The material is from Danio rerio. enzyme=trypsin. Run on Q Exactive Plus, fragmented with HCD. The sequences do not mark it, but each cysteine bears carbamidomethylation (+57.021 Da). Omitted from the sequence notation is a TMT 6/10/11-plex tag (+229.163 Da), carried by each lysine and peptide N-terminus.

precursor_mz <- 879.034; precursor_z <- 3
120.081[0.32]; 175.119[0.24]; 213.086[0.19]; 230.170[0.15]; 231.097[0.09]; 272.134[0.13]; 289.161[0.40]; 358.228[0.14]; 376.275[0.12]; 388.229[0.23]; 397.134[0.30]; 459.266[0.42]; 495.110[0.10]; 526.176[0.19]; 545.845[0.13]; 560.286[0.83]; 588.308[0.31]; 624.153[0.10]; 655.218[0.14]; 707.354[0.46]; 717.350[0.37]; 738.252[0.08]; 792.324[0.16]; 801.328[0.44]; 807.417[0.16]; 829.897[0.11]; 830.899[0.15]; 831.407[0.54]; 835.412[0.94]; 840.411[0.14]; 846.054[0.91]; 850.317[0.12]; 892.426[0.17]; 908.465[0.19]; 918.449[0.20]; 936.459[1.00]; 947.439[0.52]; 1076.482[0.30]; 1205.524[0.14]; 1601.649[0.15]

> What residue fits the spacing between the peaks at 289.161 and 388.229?
The spacing of 99.068 matches valine (V), whose residue mass is 99.068.

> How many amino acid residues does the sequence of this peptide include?
20 amino acid residues.

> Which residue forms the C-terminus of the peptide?
Residue: arginine (R).

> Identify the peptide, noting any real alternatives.
1. QSDFQTPDS(ph)DEETEEEAVNR (confident, 99%)

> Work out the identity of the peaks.
120.081 = F immonium; 175.119 = y1; 213.086 = int PD; 230.170 = intact tag; 231.097 = int ET; 272.134 = y2-NH3; 289.161 = y2; 358.228 = b1; 388.229 = y3; 459.266 = y4; 495.110 = int PDS(ph)D; 560.286 = b3; 588.308 = y5; 624.153 = int PDS(ph)DE; 707.354 = b4; 717.350 = y6; 801.328 = y14-H3PO4^2; 807.417 = a5; 835.412 = b5; 850.317 = y14^2; 908.465 = a6; 918.449 = b6-H2O; 936.459 = b6; 947.439 = y8; 1076.482 = y9; 1205.524 = y10; 1601.649 = y14-H3PO4

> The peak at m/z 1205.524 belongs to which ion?
m/z 1205.524, ion y10, the last 10 residues (EETEEEAVNR), charge 1+.

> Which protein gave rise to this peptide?
Abscission/NoCut checkpoint regulator (zfyve19, Q6DH17), residues 289 to 308.

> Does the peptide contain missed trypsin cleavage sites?
It has none.

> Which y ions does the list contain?
y1, y2, y3, y4, y5, y6, y8, y9, y10 and y14.